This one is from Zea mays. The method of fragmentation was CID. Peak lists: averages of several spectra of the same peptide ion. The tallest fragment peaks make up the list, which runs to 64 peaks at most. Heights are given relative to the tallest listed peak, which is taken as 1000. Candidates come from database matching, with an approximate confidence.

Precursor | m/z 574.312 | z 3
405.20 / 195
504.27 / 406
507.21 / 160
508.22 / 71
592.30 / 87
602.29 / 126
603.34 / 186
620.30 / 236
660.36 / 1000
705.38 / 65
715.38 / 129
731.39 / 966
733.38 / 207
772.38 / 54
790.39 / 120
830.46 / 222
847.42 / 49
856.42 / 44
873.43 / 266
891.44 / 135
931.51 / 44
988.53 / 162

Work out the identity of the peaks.
405.20 -> y3+; 504.27 -> y4+; 603.34 -> y5+; 660.36 -> y6+; 731.39 -> y7+; 830.46 -> y8+; 931.51 -> y9+; 988.53 -> y10+; 507.21 -> b5+; 620.30 -> b6+; 733.38 -> b7+; 790.39 -> b8+; 891.44 -> b9+; 602.29 -> b6-H2O+; 715.38 -> b7-H2O+; 772.38 -> b8-H2O+; 873.43 -> b9-H2O+; 592.30 -> a6+; 705.38 -> a7+; 508.22 -> b5+ 13C

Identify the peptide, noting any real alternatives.
YGSAQLLGTVAGVVTER
Match confidence: very high, 99%

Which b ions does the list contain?
b5, b6, b7, b8 and b9.

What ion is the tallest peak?
mz=660.36; ion=y6+; description=the last 6 residues (GVVTER), charge 1+

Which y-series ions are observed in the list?
y3, y4, y5, y6, y7, y8, y9 and y10.